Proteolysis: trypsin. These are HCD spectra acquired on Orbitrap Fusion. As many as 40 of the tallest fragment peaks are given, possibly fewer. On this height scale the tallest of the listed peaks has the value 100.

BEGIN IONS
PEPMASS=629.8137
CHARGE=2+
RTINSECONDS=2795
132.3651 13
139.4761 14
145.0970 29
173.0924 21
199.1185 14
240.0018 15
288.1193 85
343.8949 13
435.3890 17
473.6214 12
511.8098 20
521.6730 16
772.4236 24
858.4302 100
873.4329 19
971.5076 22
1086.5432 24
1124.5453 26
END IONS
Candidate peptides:
1. TADLPDELTQR, probability 90%
Mods: none | Elemental formula: C52H87N15O21 | Monoisotopic mass: 1257.6201 Da | Precursor mass error: -5.8 ppm | Explained intensity: 58% | Backbone bonds with an ion: 3 of 10 | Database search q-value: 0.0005 | Precursor neutral mass: 1257.613 Da
Annotated peaks: 858.43 (y7); 288.12 (b3); 145.10 (a2); 1086.54 (y9); 971.51 (y8); 173.09 (b2)